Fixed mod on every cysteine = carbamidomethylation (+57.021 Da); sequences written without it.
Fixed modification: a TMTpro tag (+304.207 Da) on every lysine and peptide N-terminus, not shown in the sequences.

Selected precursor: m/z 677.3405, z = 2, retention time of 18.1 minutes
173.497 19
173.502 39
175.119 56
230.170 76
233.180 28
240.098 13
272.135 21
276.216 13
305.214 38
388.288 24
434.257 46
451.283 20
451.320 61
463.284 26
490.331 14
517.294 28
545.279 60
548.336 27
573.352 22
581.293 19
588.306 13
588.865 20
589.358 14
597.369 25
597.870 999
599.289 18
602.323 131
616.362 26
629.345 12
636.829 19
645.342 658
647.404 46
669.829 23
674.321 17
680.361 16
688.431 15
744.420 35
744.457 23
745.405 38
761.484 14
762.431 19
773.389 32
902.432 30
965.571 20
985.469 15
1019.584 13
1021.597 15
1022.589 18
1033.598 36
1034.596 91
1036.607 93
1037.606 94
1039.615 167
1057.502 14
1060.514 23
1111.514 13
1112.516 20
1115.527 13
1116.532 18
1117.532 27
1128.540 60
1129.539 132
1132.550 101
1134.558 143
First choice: M[+15.9949]EVEQQNR (prob. 0.90)
Elemental formula: C48[13C]7H93N15[15N]2O20S
Mass error: -1.1 ppm
Share of listed intensity explained: 26%
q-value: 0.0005
Protein match: Unconventional myosin-XVIIIa (Myo18a, D3ZFD0)
Organism: Rattus norvegicus
Peaks accounted for:
m/z 645.342: precursor-CH4SO++
m/z 545.279: y4
m/z 175.119: y1
m/z 305.214: whole tag
m/z 745.405: b4-CH4SO
m/z 773.389: y6
m/z 902.432: y7
m/z 517.294: b2-CH4SO
m/z 616.362: b3-CH4SO
m/z 272.135: y2-NH3
m/z 581.293: b2
m/z 674.321: y5
m/z 680.361: b3

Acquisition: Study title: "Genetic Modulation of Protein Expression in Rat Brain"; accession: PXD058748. Material from Rattus norvegicus was analysed. Recorded for this sample: material: whole brain. Digestion: trypsin. Mass spectrometer: Orbitrap Fusion. Fragmentation method: HCD.